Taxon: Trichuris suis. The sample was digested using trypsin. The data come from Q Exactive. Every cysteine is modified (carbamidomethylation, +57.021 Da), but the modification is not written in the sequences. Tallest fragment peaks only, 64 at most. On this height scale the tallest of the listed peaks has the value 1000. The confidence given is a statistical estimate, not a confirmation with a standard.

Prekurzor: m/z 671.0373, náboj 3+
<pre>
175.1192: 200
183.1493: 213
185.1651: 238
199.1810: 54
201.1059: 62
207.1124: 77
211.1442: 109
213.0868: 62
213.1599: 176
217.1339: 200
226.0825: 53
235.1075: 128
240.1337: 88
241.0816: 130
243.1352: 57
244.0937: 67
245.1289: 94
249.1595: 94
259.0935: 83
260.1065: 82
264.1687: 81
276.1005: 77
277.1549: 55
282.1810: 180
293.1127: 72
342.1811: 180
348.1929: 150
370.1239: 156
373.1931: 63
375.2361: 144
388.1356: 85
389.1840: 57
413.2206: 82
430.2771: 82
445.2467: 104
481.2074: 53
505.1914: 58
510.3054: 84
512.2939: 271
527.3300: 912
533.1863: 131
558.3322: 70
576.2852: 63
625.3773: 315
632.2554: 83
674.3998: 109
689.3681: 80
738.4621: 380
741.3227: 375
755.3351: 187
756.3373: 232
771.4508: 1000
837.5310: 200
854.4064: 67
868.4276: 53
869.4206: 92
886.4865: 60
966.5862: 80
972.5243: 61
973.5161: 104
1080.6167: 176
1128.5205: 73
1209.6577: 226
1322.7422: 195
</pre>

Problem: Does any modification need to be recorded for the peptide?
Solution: No, nothing to report.

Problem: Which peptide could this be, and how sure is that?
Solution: MPIAYIIENEVILHSLR [confident]

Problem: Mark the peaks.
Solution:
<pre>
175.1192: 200 [y1]
183.1493: 213 [?]
185.1651: 238 [?]
199.1810: 54 [?]
201.1059: 62 [a2]
207.1124: 77 [?]
211.1442: 109 [?]
213.0868: 62 [?]
213.1599: 176 [?]
217.1339: 200 [?]
226.0825: 53 [?]
235.1075: 128 [?]
240.1337: 88 [?]
241.0816: 130 [?]
243.1352: 57 [?]
244.0937: 67 [?]
245.1289: 94 [?]
249.1595: 94 [?]
259.0935: 83 [?]
260.1065: 82 [?]
264.1687: 81 [?]
276.1005: 77 [?]
277.1549: 55 [?]
282.1810: 180 [int(PIA)]
293.1127: 72 [?]
342.1811: 180 [b3]
348.1929: 150 [int(IAY)]
370.1239: 156 [?]
373.1931: 63 [?]
375.2361: 144 [y3]
388.1356: 85 [?]
389.1840: 57 [?]
413.2206: 82 [b4]
430.2771: 82 [?]
445.2467: 104 [int(PIAY)]
481.2074: 53 [?]
505.1914: 58 [?]
510.3054: 84 [?]
512.2939: 271 [y4]
527.3300: 912 [?]
533.1863: 131 [?]
558.3322: 70 [int(PIAYI)]
576.2852: 63 [b5]
625.3773: 315 [y5]
632.2554: 83 [?]
674.3998: 109 [?]
689.3681: 80 [b6]
738.4621: 380 [y6]
741.3227: 375 [?]
755.3351: 187 [?]
756.3373: 232 [?]
771.4508: 1000 [?]
837.5310: 200 [y7]
854.4064: 67 [?]
868.4276: 53 [?]
869.4206: 92 [?]
886.4865: 60 [?]
966.5862: 80 [?]
972.5243: 61 [?]
973.5161: 104 [?]
1080.6167: 176 [y9]
1128.5205: 73 [?]
1209.6577: 226 [y10]
1322.7422: 195 [y11]
</pre>

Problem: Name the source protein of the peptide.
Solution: Ubiquinone biosynthesis monooxygenase COQ6, mitochondrial (M513_08531, A0A085M036), residues 138 to 154 (shared; other genes: 1).

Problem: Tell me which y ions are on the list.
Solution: y1, y3, y4, y5, y6, y7, y9, y10 and y11.

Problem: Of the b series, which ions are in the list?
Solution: b3, b4, b5 and b6.